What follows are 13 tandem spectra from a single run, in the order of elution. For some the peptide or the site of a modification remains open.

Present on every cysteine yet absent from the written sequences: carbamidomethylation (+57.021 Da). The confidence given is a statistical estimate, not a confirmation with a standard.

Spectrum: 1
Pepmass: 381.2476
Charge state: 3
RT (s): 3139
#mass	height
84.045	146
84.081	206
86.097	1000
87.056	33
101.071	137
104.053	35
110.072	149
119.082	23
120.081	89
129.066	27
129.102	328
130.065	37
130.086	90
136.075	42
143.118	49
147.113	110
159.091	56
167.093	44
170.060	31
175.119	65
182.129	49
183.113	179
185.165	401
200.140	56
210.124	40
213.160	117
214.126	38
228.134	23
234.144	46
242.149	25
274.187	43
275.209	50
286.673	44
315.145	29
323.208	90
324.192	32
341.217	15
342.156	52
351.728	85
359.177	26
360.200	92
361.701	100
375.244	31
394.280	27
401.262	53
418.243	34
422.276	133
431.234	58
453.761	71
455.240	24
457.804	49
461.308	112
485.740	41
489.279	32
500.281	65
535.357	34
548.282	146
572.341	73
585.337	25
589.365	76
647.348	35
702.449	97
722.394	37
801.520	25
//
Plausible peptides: no confident match
Observed mass: 1140.721 Da

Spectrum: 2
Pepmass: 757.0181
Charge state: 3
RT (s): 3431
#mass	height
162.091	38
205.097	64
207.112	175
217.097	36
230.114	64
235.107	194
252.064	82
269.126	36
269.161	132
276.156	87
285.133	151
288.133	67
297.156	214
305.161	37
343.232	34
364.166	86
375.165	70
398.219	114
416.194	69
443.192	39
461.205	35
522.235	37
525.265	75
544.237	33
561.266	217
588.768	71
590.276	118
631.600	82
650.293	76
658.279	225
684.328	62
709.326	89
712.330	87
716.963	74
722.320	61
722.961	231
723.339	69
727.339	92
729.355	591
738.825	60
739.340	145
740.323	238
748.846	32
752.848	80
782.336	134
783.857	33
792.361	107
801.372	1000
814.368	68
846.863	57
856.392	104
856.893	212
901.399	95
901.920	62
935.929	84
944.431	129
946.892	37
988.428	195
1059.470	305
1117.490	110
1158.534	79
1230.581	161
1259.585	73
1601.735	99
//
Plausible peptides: none found
Observed mass: 2268.032 Da

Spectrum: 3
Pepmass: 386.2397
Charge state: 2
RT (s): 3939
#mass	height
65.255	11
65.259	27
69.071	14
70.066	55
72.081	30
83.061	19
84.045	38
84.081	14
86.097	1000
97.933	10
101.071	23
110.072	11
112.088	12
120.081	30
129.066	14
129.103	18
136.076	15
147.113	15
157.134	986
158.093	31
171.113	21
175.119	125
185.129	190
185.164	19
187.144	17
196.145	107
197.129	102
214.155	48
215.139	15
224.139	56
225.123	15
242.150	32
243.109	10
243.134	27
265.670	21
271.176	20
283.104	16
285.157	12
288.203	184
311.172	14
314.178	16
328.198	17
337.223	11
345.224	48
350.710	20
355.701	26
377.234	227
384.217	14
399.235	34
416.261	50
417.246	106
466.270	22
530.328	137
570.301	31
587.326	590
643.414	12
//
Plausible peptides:
  LAGLEIR, probability 0.65
  none of these, probability 0.35
Observed mass: 770.465 Da
Fragment assignments: 175.119 y1 | 288.203 y2 | 417.246 y3 | 530.328 y4 | 265.670 y4++ | 185.129 b2 | 242.150 b3 | 158.093 y1-NH3 | 271.176 y2-NH3 | 399.235 y3-H2O | 224.139 b3-H2O | 337.223 b4-H2O | 466.270 b5-H2O | 157.134 a2 | 214.155 a3 | 377.234 precursor-H2O++ | 101.071 internal-AG-CO | 129.066 internal-AG | 171.113 internal-GL | 215.139 internal-LE-CO | 225.123 internal-LE-H2O | 243.134 internal-LE | 84.045 E-H2O immonium | 86.097 L/I immonium | 112.088 R-NH3 immonium

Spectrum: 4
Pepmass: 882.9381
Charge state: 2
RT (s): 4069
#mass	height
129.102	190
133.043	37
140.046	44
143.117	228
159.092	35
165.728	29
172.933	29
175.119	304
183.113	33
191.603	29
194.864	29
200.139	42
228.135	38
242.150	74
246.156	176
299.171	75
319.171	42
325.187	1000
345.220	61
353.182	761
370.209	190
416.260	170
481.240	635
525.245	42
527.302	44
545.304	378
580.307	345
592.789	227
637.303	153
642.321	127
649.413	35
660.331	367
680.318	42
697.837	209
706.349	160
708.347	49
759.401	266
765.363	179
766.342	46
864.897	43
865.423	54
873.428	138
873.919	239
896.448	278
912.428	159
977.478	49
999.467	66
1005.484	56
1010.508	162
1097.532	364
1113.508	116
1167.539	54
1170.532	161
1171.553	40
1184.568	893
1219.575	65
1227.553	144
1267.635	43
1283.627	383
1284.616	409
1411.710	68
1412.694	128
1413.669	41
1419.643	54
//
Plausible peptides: none found
Observed mass: 1763.862 Da

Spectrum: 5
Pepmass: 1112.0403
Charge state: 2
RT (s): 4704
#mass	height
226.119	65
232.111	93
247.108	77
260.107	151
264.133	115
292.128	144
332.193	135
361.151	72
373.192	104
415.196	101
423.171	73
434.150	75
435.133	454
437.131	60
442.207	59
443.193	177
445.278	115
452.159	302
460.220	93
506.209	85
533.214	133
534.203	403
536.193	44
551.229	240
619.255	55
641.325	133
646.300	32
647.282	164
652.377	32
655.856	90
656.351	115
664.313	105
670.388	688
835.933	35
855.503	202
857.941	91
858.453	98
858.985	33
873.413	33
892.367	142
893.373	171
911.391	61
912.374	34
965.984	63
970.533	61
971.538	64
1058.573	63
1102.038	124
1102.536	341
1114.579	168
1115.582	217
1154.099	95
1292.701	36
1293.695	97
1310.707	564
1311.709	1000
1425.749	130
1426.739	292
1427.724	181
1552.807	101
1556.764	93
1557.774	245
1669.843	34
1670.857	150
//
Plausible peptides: unassigned
Observed mass: 2222.066 Da

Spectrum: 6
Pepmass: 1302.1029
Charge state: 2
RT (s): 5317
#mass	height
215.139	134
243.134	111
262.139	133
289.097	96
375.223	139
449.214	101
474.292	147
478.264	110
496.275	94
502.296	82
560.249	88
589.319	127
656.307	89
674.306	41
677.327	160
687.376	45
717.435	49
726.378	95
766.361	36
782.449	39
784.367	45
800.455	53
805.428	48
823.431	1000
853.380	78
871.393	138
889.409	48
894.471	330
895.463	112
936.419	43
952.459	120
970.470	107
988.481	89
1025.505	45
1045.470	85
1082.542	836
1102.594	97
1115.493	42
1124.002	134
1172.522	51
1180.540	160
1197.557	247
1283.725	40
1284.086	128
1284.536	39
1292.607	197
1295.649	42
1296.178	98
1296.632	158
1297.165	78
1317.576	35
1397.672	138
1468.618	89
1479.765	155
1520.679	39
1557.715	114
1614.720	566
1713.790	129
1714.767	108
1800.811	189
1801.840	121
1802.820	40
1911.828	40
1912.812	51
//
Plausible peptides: none found
Observed mass: 2602.191 Da

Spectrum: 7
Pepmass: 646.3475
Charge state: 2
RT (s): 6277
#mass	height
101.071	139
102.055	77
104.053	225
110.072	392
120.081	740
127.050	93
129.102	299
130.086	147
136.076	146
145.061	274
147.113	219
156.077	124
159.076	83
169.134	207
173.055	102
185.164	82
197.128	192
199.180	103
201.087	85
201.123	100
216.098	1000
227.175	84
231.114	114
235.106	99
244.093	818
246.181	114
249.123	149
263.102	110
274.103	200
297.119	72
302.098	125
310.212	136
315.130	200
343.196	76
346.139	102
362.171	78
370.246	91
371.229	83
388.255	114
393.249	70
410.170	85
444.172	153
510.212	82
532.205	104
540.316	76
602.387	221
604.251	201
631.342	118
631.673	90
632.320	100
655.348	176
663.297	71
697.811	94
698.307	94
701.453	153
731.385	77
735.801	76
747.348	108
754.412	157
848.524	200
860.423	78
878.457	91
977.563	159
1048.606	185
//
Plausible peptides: unknown
Observed mass: 1290.680 Da

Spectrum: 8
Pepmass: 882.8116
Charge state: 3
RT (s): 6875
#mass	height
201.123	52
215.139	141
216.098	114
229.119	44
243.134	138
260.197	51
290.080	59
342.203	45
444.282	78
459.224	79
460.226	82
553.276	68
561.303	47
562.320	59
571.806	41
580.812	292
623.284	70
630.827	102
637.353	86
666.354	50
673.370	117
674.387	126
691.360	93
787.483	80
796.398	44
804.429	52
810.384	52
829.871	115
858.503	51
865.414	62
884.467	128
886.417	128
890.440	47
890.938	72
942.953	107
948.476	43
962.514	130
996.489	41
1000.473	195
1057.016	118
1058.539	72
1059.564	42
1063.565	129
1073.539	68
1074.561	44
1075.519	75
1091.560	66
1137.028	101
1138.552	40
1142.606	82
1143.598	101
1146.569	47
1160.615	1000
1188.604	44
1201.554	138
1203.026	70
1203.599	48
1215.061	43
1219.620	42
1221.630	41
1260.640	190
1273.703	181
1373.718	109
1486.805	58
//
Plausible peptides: no reliable match
Observed mass: 2645.413 Da

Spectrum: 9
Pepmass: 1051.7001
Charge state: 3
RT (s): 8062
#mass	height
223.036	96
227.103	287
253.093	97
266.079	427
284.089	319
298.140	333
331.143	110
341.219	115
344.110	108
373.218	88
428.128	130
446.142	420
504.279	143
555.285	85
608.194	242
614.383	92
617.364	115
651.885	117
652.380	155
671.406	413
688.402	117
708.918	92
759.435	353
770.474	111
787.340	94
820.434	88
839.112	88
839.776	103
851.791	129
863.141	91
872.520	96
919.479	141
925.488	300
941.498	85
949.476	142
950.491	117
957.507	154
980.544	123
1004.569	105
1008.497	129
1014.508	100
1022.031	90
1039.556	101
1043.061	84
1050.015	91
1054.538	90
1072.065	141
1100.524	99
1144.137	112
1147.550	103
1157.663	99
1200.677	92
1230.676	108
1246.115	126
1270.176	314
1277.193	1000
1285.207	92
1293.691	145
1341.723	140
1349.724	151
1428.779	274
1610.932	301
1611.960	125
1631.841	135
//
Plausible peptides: unknown
Observed mass: 3152.078 Da

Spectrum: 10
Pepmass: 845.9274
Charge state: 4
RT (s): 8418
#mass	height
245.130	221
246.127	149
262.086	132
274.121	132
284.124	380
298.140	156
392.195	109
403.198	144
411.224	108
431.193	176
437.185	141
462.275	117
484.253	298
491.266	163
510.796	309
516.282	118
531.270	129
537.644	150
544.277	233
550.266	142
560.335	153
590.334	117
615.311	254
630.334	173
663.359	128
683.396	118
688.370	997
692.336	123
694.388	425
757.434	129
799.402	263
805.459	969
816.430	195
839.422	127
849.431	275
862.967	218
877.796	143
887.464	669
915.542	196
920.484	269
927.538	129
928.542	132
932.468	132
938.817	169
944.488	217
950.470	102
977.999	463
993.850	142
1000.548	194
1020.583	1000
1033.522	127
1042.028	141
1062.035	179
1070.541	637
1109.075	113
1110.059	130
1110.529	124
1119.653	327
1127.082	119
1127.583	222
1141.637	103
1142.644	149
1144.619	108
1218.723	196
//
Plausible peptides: unassigned
Observed mass: 3379.680 Da

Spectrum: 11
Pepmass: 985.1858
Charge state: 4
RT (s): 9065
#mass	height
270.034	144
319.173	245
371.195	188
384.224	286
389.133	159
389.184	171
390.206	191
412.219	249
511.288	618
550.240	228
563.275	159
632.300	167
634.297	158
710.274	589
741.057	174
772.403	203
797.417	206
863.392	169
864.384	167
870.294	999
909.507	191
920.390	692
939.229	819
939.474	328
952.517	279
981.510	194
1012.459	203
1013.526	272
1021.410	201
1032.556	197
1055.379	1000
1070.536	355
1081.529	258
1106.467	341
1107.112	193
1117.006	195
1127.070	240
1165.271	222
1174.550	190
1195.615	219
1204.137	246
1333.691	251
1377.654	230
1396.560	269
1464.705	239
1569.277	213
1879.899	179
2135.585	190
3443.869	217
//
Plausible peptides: unknown
Observed mass: 3936.714 Da

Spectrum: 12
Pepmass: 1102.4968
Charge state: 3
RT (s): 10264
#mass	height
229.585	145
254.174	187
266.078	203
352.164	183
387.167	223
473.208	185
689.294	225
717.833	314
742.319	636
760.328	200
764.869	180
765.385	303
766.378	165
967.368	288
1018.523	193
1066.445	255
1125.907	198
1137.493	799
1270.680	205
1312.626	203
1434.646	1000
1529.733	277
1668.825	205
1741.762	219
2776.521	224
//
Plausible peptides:
  [Acetyl]-ALCSQSAMEFIQGVFCPTVAVTCSEDAER, probability 0.90
PTMs: acetylation on the N-terminus | Calculated monoisotopic mass: 3304.4509 Da | Matched intensity: 60% | Bonds covered: 8 of 28 | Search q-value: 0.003 | Observed mass: 3304.469 Da | Order taken from the database: A1-C3, S4-S6, M8-V14, F15-C16, P17-V19, T22-R29
Fragment assignments: 967.368 y8 | 1066.445 y9 | 1137.493 y10 | 1434.646 y13 | 717.833 y13++ | 1741.762 y15 | 387.167 b3 | 689.294 b6 | 760.328 b7 | 473.208 y4-NH3 | 742.319 b7-H2O

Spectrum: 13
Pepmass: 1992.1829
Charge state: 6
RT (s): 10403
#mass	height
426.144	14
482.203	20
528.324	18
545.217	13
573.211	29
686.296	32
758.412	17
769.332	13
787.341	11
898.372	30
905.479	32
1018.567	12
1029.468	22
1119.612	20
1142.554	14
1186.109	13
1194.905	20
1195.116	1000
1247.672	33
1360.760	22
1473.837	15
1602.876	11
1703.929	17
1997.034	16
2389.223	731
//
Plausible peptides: no confident match
Observed mass: 11947.054 Da

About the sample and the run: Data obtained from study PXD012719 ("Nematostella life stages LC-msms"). In terms of species, the sample is from Nematostella vectensis. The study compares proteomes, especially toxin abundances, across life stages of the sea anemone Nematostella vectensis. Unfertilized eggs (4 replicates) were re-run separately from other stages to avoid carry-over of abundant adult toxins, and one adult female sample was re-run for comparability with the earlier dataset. Digestion of the proteins employed trypsin. Note that the data were acquired on Q Exactive with HCD fragmentation.